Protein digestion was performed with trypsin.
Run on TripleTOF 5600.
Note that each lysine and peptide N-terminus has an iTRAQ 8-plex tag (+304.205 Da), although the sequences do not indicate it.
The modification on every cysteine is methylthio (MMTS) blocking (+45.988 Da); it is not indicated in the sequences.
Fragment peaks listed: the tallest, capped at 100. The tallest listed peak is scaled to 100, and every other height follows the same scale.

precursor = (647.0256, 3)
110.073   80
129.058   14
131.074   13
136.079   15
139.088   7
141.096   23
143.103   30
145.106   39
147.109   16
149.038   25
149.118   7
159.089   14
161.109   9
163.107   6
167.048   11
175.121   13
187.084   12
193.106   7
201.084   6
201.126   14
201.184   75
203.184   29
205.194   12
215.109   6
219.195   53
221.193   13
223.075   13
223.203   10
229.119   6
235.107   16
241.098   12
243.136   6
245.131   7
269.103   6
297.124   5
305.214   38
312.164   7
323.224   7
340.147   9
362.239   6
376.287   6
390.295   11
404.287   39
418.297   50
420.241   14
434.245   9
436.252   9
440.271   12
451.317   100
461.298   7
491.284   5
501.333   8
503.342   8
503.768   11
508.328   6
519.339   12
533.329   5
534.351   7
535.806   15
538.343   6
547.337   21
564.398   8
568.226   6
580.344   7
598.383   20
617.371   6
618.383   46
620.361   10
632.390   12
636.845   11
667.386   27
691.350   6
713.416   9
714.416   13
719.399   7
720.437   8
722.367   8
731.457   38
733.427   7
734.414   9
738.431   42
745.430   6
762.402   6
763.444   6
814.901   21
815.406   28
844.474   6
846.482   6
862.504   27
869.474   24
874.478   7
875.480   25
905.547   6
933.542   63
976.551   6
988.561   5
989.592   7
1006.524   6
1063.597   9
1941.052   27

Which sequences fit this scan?
VVDLMAHMASKE
Confidence: 99%

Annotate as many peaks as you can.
[(110.073, "immonium H"), (305.214, "cleaved tag"), (340.147, "internal-MAH"), (376.287, "a1"), (404.287, "b1"), (503.342, "b2"), (503.768, "y6^2+"), (535.806, "b7^2+"), (618.383, "b3"), (636.845, "b9^2+"), (667.386, "y3"), (731.457, "b4"), (738.431, "y4"), (844.474, "b5-18"), (862.504, "b5"), (869.474, "y5"), (905.547, "a6"), (933.542, "b6"), (1006.524, "y6")]

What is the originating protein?
Glyceraldehyde-3-phosphate dehydrogenase (GAPDH, P04406), residues 324 to 335.

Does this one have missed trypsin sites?
Missed after K11; count 1.